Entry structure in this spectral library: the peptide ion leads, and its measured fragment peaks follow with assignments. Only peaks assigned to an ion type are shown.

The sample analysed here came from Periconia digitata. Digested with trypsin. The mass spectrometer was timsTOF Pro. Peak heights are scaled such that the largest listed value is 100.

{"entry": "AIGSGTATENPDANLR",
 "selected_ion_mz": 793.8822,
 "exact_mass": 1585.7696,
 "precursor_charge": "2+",
 "peakList": [[473.279, 1, "y4"], [487.246, 1, "b6"], [540.274, 2, "b7-H2O"], [558.285, 3, "b7"], [641.320, 2, "b8-H2O"], [659.326, 2, "b8"], [685.354, 8, "y6"], [770.363, 2, "b9-H2O"], [788.378, 2, "b9"], [799.397, 6, "y7"], [902.413, 3, "b10"], [928.446, 7, "y8"], [1029.497, 6, "y9"], [1100.536, 5, "y10"], [1258.591, 2, "y12"], [1384.632, 3, "y14-H2O"], [1402.649, 14, "y14"], [1515.724, 1, "y15"], [1586.764, 100, "p"]]}
Confidence: 99%

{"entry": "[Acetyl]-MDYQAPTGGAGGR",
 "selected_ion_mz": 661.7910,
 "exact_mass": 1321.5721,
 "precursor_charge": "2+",
 "peakList": [[407.156, 4, "int. DYQ"], [424.150, 5, "a3"], [452.145, 9, "b3"], [474.236, 5, "y6"], [478.189, 3, "int. DYQA"], [562.194, 2, "b4-H2O"], [575.268, 5, "y12²⁺"], [580.201, 12, "b4"], [651.239, 18, "b5"], [655.316, 3, "y8-NH3"], [672.336, 100, "y8"], [743.373, 60, "y9"], [854.404, 5, "y10-NH3"], [871.429, 26, "y10"], [1034.495, 3, "y11"], [1132.483, 3, "y12-NH3"]]}
Confidence: 99%